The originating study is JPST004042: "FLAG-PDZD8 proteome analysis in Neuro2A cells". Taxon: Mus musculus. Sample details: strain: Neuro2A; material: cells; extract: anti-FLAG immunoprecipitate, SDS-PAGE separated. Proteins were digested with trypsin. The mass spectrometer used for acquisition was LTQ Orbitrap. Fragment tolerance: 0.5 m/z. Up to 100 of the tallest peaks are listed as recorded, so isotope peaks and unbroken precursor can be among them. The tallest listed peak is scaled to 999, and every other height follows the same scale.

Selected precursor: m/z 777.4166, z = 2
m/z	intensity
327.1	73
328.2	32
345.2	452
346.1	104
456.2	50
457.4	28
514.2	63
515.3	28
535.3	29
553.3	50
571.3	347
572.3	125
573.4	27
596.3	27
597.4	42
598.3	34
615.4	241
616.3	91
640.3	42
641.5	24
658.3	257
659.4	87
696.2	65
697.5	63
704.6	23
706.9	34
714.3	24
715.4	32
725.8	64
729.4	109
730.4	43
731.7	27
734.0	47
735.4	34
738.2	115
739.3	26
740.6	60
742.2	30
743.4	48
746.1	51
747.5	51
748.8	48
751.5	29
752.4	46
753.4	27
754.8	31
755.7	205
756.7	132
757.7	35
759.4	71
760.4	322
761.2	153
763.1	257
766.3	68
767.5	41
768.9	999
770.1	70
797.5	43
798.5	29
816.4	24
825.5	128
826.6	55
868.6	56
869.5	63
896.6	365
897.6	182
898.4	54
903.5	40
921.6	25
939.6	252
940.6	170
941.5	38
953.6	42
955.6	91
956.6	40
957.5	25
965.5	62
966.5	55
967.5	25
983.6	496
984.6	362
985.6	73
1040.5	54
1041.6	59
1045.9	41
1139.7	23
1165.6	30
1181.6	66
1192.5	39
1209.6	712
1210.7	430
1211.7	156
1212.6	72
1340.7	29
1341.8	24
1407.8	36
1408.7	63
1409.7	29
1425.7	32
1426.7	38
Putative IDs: {"[Carbamidomethyl]-RNSVTPLASPEPTK": "80%"}
What each peak is:
prec-H2O++	768.9
b11+	1209.6
b9+	983.6
y3+	345.2
b11+ iso1	1210.7
b8+	896.6
b9+ iso1	984.6
y5+	571.3
y6+	658.3
y9+	939.6
b5+	615.4
b8+ iso1	897.6
y9+ iso1	940.6
b7+	825.5
y5+ iso1	572.3
y7+	729.4
b5+ iso1	616.3
a9+	955.6
y6+ iso1	659.4
a11+	1181.6
b4+	514.2
b9-H2O+	965.5
a8+	868.6
b7+ iso1	826.6
y10+	1040.5
a7+	797.5
y7+ iso1	730.4
y6-H2O+	640.3
b5-H2O+	597.4
b11-NH3+	1192.5
b13+	1407.8
y13+	1340.7
b4+ iso1	515.3
y9-H2O+	921.6
y13+ iso1	1341.8
y11+	1139.7